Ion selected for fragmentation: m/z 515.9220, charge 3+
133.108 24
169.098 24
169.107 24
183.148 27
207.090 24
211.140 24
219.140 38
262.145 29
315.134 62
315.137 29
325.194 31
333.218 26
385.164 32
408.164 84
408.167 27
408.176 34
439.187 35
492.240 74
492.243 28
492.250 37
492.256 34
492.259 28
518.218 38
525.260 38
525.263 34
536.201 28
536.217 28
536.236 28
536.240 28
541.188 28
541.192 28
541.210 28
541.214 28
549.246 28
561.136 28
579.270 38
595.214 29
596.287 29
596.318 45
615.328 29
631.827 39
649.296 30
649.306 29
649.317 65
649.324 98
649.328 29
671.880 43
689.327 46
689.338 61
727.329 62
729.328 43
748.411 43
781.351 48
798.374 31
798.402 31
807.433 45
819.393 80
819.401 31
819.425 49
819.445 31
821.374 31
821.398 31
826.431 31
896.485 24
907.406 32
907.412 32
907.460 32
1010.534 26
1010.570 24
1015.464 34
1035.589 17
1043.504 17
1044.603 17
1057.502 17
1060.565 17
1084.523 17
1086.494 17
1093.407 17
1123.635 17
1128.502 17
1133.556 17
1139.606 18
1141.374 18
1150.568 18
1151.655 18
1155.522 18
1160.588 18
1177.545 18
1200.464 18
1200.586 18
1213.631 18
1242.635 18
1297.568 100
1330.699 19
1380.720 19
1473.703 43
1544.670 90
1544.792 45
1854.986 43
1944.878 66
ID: APLNEAMAVLQHHD (good)
Modifications: none
Bond coverage: 8 of 13
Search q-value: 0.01
Organism: Homo sapiens
Ion assignments: 408.16 [y3+], 689.34 [y12++], 781.35 [b8-NH3+], 579.27 [b6-NH3+], 518.22 [y4-H2O+], 525.26 [b5+], 819.40 [y7+], 798.37 [b8+], 649.31 [y5+], 536.22 [y4+], 492.24 [y13+++], 1010.53 [b10+], 169.10 [b2+]

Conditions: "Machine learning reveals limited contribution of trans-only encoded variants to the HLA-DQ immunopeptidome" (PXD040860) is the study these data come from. In terms of species, the sample is from Homo sapiens. Conditions of this sample: run type: fraction series; strain: IHW09013; material: HLA-homozygous B lymphoblastoid cells; medium: RPMI with 15% fetal bovine serum and sodium pyruvate; extract: HLA-DQ-bound peptides (SPVL3 antibody affinity eluate); fraction: RP-HPLC fraction 23. Digestion: none; peptides measured without protease treatment. Instrument: TripleTOF 5600.